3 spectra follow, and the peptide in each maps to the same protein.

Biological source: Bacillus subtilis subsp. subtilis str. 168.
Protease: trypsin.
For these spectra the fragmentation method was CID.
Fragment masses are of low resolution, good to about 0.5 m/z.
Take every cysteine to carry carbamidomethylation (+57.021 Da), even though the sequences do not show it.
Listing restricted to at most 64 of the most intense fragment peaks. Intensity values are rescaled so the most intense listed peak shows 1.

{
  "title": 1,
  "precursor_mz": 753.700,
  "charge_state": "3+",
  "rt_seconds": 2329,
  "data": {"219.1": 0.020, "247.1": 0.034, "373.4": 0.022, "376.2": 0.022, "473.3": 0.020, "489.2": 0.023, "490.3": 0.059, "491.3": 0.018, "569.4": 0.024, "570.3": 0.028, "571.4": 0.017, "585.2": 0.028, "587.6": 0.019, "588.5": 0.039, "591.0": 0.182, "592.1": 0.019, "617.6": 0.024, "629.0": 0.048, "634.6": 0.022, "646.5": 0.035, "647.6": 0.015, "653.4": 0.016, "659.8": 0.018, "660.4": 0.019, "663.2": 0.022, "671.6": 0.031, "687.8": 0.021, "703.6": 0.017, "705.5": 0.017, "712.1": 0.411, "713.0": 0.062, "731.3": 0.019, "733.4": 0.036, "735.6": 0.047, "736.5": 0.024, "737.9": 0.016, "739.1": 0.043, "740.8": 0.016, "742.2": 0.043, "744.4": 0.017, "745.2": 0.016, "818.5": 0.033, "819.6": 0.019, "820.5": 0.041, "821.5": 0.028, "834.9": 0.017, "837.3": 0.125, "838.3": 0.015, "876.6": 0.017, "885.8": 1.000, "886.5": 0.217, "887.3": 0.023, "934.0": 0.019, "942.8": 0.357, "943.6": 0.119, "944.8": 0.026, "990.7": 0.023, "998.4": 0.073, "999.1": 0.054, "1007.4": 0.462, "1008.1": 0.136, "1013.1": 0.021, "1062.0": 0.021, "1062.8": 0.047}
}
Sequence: FVENPYSPGSLMYKTGDVVR, 90%
Peaks accounted for:
m/z 219.1: a2
m/z 247.1: b2
m/z 373.4: y3
m/z 376.2: b3
m/z 473.3: b4-NH3
m/z 490.3: b4
m/z 491.3: b4 13C
m/z 570.3: b5-NH3
m/z 591.0: y16³⁺
m/z 646.5: y6
m/z 647.6: y6 13C
m/z 712.1: y13²⁺
m/z 733.4: b6-NH3
m/z 837.3: b7
m/z 838.3: b7 13C
m/z 885.8: y16²⁺
m/z 942.8: y17²⁺
m/z 1007.4: y18²⁺

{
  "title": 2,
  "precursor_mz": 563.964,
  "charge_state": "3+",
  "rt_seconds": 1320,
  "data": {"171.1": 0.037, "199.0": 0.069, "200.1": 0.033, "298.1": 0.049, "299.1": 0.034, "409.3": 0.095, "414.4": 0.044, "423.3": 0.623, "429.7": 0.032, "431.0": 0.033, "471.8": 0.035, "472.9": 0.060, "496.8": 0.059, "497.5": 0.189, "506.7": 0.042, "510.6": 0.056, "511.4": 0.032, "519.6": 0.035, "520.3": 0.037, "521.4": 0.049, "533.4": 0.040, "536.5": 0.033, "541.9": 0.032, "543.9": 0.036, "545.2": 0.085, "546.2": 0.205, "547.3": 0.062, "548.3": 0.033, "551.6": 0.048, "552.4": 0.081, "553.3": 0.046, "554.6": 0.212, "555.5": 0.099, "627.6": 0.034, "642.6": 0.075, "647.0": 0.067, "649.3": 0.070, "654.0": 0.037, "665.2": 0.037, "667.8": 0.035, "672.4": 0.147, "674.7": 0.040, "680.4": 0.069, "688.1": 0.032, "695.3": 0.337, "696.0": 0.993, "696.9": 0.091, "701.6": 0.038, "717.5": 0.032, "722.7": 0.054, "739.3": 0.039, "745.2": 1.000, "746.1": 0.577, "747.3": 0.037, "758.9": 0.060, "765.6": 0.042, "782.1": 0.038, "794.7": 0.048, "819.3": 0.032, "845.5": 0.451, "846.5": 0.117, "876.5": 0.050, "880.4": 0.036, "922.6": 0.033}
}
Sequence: LVKNAGYVPVTEEDR, 98%
Peaks accounted for:
m/z 423.3: y7²⁺ or b8²⁺
m/z 471.8: b9²⁺
m/z 472.9: y8²⁺
m/z 521.4: b10²⁺
m/z 545.2: y9-H2O²⁺
m/z 554.6: y9²⁺
m/z 649.3: y5
m/z 845.5: y7 or b8

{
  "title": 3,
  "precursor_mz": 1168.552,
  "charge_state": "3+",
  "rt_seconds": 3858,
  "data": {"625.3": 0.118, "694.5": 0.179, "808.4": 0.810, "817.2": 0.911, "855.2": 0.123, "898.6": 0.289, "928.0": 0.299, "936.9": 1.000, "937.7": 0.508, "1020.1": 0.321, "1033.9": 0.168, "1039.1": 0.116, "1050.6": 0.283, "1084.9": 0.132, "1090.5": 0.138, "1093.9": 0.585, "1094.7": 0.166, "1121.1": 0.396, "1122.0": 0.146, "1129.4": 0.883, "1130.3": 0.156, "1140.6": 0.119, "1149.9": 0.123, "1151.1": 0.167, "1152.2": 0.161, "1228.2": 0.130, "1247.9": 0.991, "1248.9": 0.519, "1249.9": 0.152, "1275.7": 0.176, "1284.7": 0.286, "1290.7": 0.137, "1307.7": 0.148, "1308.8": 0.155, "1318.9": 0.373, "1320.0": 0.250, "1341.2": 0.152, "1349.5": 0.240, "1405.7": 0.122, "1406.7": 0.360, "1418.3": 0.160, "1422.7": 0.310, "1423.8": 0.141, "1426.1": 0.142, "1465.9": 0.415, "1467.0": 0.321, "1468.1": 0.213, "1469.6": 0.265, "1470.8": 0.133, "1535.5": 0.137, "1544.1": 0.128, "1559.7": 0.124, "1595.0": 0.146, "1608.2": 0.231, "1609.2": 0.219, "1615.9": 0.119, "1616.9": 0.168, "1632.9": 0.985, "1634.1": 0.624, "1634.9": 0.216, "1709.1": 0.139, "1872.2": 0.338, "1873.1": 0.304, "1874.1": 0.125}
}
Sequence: SALDGNLLNHLVAFENYPLDQELENGSMEDR, 99%
Peaks accounted for:
m/z 694.5: y6
m/z 808.4: y7
m/z 817.2: y14²⁺
m/z 855.2: b16²⁺
m/z 898.6: b9 or y15²⁺
m/z 936.9: b17²⁺
m/z 1020.1: y17²⁺
m/z 1050.6: y9
m/z 1084.9: y18-H2O²⁺
m/z 1093.9: y18²⁺
m/z 1129.4: y19²⁺
m/z 1247.9: b12
m/z 1248.9: b12 13C
m/z 1290.7: y11-NH3
m/z 1307.7: y11
m/z 1318.9: b13
m/z 1320.0: b13 13C
m/z 1405.7: y12-NH3 or b25²⁺
m/z 1422.7: y12
m/z 1423.8: y12 13C
m/z 1465.9: b14
m/z 1467.0: b14 13C
m/z 1559.7: y27²⁺
m/z 1595.0: b15
m/z 1608.2: b29²⁺ or y28-H2O²⁺
m/z 1615.9: y14-NH3
m/z 1616.9: y28²⁺
m/z 1632.9: y14
m/z 1634.1: y14 13C
m/z 1709.1: b16 or y30²⁺
m/z 1872.2: b17
m/z 1873.1: b17 13C

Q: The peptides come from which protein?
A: Surfactin synthase subunit 2 (srfAB, Q04747).